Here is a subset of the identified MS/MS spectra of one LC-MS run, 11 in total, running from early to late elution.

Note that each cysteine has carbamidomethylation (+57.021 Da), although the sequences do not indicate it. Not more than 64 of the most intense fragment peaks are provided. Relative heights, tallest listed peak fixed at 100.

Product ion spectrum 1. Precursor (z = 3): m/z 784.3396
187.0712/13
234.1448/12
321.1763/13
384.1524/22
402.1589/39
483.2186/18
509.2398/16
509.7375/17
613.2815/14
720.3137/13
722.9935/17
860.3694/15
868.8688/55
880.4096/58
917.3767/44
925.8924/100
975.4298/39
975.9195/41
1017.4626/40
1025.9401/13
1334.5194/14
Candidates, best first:
1. GENTVNGDHSDAHHSTFSHSSK	90%
Mods: none
Molecular formula: C95H139N33O38
Calculated monoisotopic mass: 2349.9959 Da
Residues whose order the peaks leave open: G1-E2, G7-D11, A12-H13, S15-H19, S21-K22
Fragment matches: 234.14 (y_2+); 321.18 (y_3+); 880.41 (y_8+); 1017.46 (y_9+); 509.24 (y_9++); 613.28 (y_11++); 868.87 (y_16++); 925.89 (y_17++); 975.43 (y_18++); 1025.94 (y_19++); 187.07 (b_2+); 402.16 (b_4+); 1334.52 (b_13+); 860.37 (y_16-NH3++); 917.38 (y_17-NH3++); 384.15 (b_4-H2O+); 483.22 (b_5-H2O+); 509.74 (y_9++ M+1)

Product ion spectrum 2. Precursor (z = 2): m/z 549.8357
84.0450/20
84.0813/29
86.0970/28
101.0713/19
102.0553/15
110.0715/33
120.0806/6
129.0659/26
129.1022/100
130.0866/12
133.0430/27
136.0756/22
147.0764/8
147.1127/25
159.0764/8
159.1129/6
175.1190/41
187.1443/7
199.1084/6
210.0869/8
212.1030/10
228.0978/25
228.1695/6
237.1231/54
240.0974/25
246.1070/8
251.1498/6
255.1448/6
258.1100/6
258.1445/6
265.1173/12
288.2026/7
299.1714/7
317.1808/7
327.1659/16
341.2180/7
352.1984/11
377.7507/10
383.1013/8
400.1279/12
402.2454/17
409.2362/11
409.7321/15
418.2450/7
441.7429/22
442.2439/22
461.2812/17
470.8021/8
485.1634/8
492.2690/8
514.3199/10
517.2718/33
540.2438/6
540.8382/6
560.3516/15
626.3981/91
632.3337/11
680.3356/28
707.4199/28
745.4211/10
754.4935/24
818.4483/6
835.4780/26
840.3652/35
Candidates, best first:
1. ASSVKPLLQR	99%
Mods: none
Molecular formula: C48H87N15O14
Calculated monoisotopic mass: 1097.6557 Da
Residues whose order the peaks leave open: P6-Q9
Fragment matches: 175.12 (y_1+); 626.40 (y_5+); 754.49 (y_6+); 377.75 (y_6++); 470.80 (y_8++); 514.32 (y_9++); 159.08 (b_2+); 246.11 (b_3+); 228.10 (b_3-H2O+); 327.17 (b_4-H2O+); 84.05 (Imm-Q-NH3); 84.08 (Imm-K-NH3); 86.10 (Imm-L/I); 101.07 (Imm-Q)
Likely co-fragmented peptide: EQCYDNIR, 2+, precursor 549.24. Ions: 258.11 (b_2+); 288.20 (y_2+); 402.25 (y_3+); 517.27 (y_4+); 680.34 (y_5+); 840.37 (y_6+)

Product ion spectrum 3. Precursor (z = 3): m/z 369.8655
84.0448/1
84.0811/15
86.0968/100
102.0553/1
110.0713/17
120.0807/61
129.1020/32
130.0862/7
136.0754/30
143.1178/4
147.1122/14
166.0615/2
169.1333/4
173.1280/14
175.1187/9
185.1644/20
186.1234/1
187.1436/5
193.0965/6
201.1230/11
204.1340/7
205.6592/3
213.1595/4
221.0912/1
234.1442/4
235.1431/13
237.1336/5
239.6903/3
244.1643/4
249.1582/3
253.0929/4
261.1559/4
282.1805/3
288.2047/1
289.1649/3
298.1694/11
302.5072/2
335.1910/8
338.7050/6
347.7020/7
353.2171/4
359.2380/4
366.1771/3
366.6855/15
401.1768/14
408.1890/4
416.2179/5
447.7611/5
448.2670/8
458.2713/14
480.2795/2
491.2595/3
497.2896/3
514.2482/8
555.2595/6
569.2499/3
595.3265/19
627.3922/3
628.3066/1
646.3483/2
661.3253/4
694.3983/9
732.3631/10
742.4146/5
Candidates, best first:
1. IYVHDLYGK	99%
Mods: none
Molecular formula: C53H78N12O14
Calculated monoisotopic mass: 1106.5760 Da
Source protein: carnitine O-palmitoyltransferase (100121693, A0A7M7TAB8)
Residues whose order the peaks leave open: I1-Y2, H4-D5, L6-Y7
Fragment matches: 147.11 (y_1+); 204.13 (y_2+); 480.28 (y_4+); 732.36 (y_6+); 366.69 (y_6++); 416.22 (y_7++); 628.31 (b_5+); 129.10 (y_1-H2O+); 130.09 (y_1-NH3+); 186.12 (y_2-H2O+); 249.16 (a_2+); 366.18 (int(HDL)); 84.08 (Imm-K-NH3); 86.10 (Imm-L/I); 110.07 (Imm-H); 136.08 (Imm-Y)

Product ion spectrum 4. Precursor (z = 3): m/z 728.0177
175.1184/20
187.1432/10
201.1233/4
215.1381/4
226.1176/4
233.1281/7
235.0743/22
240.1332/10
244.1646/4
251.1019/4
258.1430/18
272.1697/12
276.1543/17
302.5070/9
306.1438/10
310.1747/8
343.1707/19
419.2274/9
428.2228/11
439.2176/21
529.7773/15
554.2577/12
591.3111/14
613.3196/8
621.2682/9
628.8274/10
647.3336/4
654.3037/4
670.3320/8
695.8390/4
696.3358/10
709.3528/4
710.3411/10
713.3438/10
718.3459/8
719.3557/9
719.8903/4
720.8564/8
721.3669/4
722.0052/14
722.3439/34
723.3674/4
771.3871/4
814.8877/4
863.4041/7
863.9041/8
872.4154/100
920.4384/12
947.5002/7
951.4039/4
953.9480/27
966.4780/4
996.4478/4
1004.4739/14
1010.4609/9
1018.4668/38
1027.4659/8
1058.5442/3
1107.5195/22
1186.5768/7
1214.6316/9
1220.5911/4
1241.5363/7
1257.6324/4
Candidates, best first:
1. RADQLRDQIENTTSDYEK	99%
Mods: none
Molecular formula: C89H144N28O36
Calculated monoisotopic mass: 2181.0298 Da
Source protein: Heat shock protein 60 (100114031, A0A7M7G1E7)
Residues whose order the peaks leave open: R1-D3, Q4-D7, Q8-E10
Fragment matches: 276.15 (y_2+); 439.22 (y_3+); 920.44 (y_15++); 343.17 (b_3+); 428.22 (b_7++); 613.32 (b_10++); 670.33 (b_11++); 720.86 (b_12++); 771.39 (b_13++); 814.89 (b_14++); 872.42 (b_15++); 953.95 (b_16++); 1018.47 (b_17++); 258.14 (y_2-H2O+); 1004.47 (y_17-H2O++); 966.48 (b_8-NH3+); 863.40 (b_15-H2O++); 863.90 (b_15-NH3++); 722.01 (precursor-H2O+++); 722.34 (precursor-NH3+++)

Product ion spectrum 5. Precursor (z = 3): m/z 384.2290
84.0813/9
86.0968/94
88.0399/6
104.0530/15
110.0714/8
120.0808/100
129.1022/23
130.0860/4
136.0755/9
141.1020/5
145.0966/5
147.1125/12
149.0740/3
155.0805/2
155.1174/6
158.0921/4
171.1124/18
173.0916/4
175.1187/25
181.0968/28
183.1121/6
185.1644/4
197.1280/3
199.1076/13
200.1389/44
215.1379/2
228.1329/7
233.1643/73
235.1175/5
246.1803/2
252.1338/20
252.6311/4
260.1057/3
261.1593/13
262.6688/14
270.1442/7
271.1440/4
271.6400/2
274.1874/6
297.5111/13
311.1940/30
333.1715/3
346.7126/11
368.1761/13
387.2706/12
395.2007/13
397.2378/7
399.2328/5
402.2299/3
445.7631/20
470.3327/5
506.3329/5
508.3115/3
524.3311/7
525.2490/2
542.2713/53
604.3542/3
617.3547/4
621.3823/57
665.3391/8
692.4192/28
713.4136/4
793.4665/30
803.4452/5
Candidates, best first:
1. LFPTAPHIVR	99%
Mods: none
Molecular formula: C55H87N15O12
Calculated monoisotopic mass: 1149.6659 Da
Source protein: Cytochrome P450 (A0A7M6UP63)
Residues whose order the peaks leave open: L1-F2
Fragment matches: 175.12 (y_1+); 274.19 (y_2+); 387.27 (y_3+); 524.33 (y_4+); 262.67 (y_4++); 621.38 (y_5+); 311.19 (y_5++); 692.42 (y_6+); 346.71 (y_6++); 793.47 (y_7+); 397.24 (y_7++); 445.76 (y_8++); 297.51 (y_8+++); 261.16 (b_2+); 158.09 (y_1-NH3+); 604.35 (y_5-NH3+); 233.16 (a_2+); 145.10 (int(TA-CO)); 155.08 (int(TA-H2O)); 171.11 (int(PT-CO)); 173.09 (int(TA)); 181.10 (int(PT-H2O)); 199.11 (int(PT)); 235.12 (int(PH)); 252.13 (int(PTA-H2O)); 270.14 (int(PTA)); 86.10 (Imm-L/I); 110.07 (Imm-H); 120.08 (Imm-F)

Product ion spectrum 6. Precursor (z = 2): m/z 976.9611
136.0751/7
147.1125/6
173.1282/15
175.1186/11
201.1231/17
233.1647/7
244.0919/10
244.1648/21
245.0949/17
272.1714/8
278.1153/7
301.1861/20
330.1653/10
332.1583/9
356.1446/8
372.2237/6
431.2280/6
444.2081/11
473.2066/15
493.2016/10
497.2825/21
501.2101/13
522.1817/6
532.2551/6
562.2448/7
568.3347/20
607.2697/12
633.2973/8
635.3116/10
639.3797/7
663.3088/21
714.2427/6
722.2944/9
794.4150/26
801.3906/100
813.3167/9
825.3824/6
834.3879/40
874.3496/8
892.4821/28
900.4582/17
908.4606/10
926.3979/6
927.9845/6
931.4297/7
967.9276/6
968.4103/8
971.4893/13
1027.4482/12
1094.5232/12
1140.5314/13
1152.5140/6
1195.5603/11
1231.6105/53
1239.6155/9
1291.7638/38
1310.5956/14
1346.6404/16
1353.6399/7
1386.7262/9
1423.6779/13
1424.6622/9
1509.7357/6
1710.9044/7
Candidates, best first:
1. SLENYDPYAVPATCAPGK	98%
Mods: only the fixed ones
Molecular formula: C86H129N21O29S
Calculated monoisotopic mass: 1951.8986 Da
Residues whose order the peaks leave open: S1-L2, P7-Y8, P11-A12, P16-G17
Fragment matches: 147.11 (y_1+); 301.19 (y_3+); 372.22 (y_4+); 532.26 (y_5+); 633.30 (y_6+); 801.39 (y_8+); 900.46 (y_9+); 971.49 (y_10+); 1231.61 (y_12+); 1346.64 (y_13+); 201.12 (b_2+); 330.17 (b_3+); 444.21 (b_4+); 607.27 (b_5+); 722.29 (b_6+); 1152.51 (b_10+); 173.13 (a_2+); 332.16 (int(PYA)); 431.23 (int(PYAV)); 501.21 (int(PATCA)); 522.18 (int(ENYD)); 136.08 (Imm-Y)
Likely co-fragmented peptide: VAPEEHPVLLTEAPLNPK, 2+, precursor 977.53. Ions: 244.16 (y_2+); 639.38 (y_6+); 663.31 (b_6+); 1291.76 (y_12+); 1386.73 (b_13+); 1710.90 (b_16+)

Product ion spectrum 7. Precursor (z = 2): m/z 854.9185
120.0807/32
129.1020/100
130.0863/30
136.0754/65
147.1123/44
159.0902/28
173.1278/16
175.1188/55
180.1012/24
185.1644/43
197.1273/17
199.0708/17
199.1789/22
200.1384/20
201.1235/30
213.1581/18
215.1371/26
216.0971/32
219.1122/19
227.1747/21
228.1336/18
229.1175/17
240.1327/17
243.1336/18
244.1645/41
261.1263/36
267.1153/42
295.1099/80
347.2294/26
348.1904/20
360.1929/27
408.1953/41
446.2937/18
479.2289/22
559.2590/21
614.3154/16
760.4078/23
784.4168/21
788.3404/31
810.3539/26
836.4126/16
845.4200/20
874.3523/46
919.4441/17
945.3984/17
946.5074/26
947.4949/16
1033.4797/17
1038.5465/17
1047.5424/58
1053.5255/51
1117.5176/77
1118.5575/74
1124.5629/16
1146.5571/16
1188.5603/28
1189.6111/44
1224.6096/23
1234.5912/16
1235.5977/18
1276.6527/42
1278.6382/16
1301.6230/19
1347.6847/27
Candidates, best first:
1. YMILAPAAM(+15.99)AAETDPK	90%
Mods: oxidation on M9
Molecular formula: C75H121N17O24S2
Calculated monoisotopic mass: 1707.8212 Da
Residues whose order the peaks leave open: Y1-M2, P6-A7, A8-D14
Fragment matches: 147.11 (y_1+); 244.16 (y_2+); 1117.52 (y_11+); 559.26 (y_11++); 1188.56 (y_12+); 1301.62 (y_13+); 295.11 (b_2+); 408.20 (b_3+); 760.41 (b_7+); 129.10 (y_1-H2O+); 130.09 (y_1-NH3+); 267.12 (a_2+); 240.13 (int(APA)); 136.08 (Imm-Y)

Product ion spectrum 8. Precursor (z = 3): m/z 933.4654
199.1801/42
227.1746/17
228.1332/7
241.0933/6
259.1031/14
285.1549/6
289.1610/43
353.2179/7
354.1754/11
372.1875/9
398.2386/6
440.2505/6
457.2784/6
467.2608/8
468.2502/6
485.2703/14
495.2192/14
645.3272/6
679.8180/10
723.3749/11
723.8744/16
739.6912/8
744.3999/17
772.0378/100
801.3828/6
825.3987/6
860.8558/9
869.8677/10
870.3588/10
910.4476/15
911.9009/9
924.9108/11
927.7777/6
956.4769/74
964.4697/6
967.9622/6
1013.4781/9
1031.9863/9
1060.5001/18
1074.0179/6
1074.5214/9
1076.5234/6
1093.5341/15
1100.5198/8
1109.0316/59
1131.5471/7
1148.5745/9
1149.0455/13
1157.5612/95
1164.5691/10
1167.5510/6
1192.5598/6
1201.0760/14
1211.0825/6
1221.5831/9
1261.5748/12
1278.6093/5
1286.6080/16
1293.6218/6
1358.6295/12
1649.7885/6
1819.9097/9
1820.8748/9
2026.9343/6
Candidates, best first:
1. LIGNSPPGGADGILNEEAHPDVQLDNR	99%
Mods: none
Molecular formula: C118H188N36O43
Calculated monoisotopic mass: 2797.3631 Da
Source protein: Asparagine--tRNA ligase, cytoplasmic (100117945, A0A7M7Q0Y8)
Residues whose order the peaks leave open: G3-N4, G9-A10, G12-I13, L14-E16, P20-D21, Q23-D25, N26-R27
Fragment matches: 289.16 (y_2+); 645.33 (y_5+); 744.40 (y_6+); 956.48 (y_8+); 1093.53 (y_9+); 1164.57 (y_10+); 1293.62 (y_11+); 1649.79 (y_14+); 825.40 (y_14++); 1819.91 (y_16+); 910.45 (y_16++); 967.96 (y_17++); 1031.99 (y_19++); 1060.50 (y_20++); 1109.03 (y_21++); 1157.56 (y_22++); 1201.08 (y_23++); 1286.61 (y_25++); 227.17 (b_2+); 398.24 (b_4+); 485.27 (b_5+); 1076.52 (y_9-NH3+); 1100.52 (y_21-NH3++); 1149.05 (y_22-NH3++); 1192.56 (y_23-NH3++); 467.26 (b_5-H2O+); 468.25 (b_5-NH3+); 199.18 (a_2+); 457.28 (a_5+); 927.78 (precursor-NH3+++); 228.13 (int(LN)); 241.09 (int(GNS-H2O)); 259.10 (int(GNS)); 285.15 (int(IGN)); 372.19 (int(IGNS)); 495.22 (int(PPGGAD))

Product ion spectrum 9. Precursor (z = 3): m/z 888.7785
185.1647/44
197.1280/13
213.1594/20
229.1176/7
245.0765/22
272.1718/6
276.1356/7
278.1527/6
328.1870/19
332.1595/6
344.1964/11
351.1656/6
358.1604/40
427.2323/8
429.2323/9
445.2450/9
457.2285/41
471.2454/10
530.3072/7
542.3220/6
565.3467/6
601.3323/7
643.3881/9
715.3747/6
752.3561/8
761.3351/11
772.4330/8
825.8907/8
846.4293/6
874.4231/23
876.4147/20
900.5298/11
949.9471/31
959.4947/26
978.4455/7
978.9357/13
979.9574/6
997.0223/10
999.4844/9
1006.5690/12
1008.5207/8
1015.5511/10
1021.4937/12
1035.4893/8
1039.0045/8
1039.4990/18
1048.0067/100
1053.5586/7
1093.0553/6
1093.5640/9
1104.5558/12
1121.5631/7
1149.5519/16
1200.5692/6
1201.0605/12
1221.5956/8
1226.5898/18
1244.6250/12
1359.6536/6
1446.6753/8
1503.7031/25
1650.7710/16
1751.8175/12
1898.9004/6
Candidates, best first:
1. VIDELPVFTFGSDNDDKELQNLR	99%
Mods: none
Molecular formula: C117H182N30O41
Calculated monoisotopic mass: 2663.3079 Da
Residues whose order the peaks leave open: V1-I2, N14-D15, Q20-R23
Fragment matches: 530.31 (y_4+); 643.39 (y_5+); 772.43 (y_6+); 900.53 (y_7+); 1015.55 (y_8+); 1244.63 (y_10+); 1359.65 (y_11+); 1446.68 (y_12+); 1503.70 (y_13+); 752.36 (y_13++); 1650.77 (y_14+); 825.89 (y_14++); 1751.82 (y_15+); 876.41 (y_15++); 1898.90 (y_16+); 949.95 (y_16++); 999.48 (y_17++); 1048.01 (y_18++); 1104.56 (y_19++); 1226.59 (y_21++); 213.16 (b_2+); 328.19 (b_3+); 457.23 (b_4+); 1039.00 (y_18-H2O++); 1039.50 (y_18-NH3++); 185.16 (a_2+); 429.23 (a_4+); 197.13 (int(PV)); 229.12 (int(ID)); 245.08 (int(DE)); 344.20 (int(PVF)); 358.16 (int(IDE)); 445.25 (int(PVFT)); 471.25 (int(IDEL))

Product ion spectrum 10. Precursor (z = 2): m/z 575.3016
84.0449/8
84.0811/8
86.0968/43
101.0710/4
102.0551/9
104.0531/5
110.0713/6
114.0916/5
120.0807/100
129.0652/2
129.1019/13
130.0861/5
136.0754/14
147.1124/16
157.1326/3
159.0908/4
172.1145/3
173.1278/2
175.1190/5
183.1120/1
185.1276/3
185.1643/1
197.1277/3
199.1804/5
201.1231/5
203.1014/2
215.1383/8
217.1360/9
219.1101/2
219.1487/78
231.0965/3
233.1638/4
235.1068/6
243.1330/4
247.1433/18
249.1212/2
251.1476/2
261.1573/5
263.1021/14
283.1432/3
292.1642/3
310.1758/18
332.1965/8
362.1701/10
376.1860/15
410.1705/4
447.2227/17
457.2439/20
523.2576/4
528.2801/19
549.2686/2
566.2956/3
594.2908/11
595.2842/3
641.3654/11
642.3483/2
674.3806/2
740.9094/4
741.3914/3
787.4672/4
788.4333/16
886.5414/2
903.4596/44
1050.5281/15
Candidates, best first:
1. VFDFLAFYK	99%
Mods: none
Molecular formula: C60H80N10O13
Calculated monoisotopic mass: 1148.5906 Da
Source protein: NADP-dependent oxidoreductase domain-containing protein (A0A7M7G3Z9)
Residues whose order the peaks leave open: none
Fragment matches: 147.11 (y_1+); 310.18 (y_2+); 457.24 (y_3+); 528.28 (y_4+); 641.37 (y_5+); 788.43 (y_6+); 903.46 (y_7+); 1050.53 (y_8+); 247.14 (b_2+); 362.17 (b_3+); 129.10 (y_1-H2O+); 130.09 (y_1-NH3+); 292.16 (y_2-H2O+); 219.15 (a_2+); 566.30 (precursor-H2O++); 157.13 (int(LA-CO)); 185.13 (int(LA)); 233.16 (int(FL-CO)); 235.11 (int(FD-CO)); 261.16 (int(FL)); 263.10 (int(FD)); 332.20 (int(FLA)); 376.19 (int(DFL)); 410.17 (int(FDF)); 447.22 (int(DFLA)); 523.26 (int(FDFL)); 84.08 (Imm-K-NH3); 86.10 (Imm-L/I); 120.08 (Imm-F); 136.08 (Imm-Y)

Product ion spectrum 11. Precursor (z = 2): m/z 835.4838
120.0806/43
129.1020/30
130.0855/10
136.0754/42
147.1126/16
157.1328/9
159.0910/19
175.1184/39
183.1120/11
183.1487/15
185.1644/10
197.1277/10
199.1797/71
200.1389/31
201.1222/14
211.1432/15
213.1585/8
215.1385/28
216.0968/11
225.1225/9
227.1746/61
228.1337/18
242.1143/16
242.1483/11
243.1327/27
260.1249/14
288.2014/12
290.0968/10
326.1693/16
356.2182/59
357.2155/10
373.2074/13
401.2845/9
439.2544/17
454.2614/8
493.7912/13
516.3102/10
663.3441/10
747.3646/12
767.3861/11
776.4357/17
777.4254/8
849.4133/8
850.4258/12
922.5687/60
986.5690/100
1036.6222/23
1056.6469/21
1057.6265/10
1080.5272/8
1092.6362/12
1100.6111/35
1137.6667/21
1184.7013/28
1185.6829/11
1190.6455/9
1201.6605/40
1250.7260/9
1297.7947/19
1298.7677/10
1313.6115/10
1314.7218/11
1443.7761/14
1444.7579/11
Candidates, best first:
1. LIELTNPILM(+15.99)DLIR	99%
Mods: oxidation on M10
Molecular formula: C75H132N18O22S
Calculated monoisotopic mass: 1668.9484 Da
Residues whose order the peaks leave open: P7-I8
Fragment matches: 175.12 (y_1+); 288.20 (y_2+); 401.28 (y_3+); 516.31 (y_4+); 663.34 (y_5+); 776.44 (y_6+); 986.57 (y_8+); 493.79 (y_8++); 1100.61 (y_9+); 1201.66 (y_10+); 1314.72 (y_11+); 1443.78 (y_12+); 227.17 (b_2+); 356.22 (b_3+); 922.57 (y_8-CH4SO+); 199.18 (a_2+)

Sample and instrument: The analysed material came from Nasonia vitripennis. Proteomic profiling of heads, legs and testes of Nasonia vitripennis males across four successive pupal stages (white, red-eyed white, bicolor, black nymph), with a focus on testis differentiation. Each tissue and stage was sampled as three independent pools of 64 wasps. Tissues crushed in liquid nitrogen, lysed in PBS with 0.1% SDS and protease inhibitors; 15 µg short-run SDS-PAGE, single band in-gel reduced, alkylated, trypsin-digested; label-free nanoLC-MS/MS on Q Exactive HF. Digest: trypsin. Instrument of acquisition: Q Exactive HF.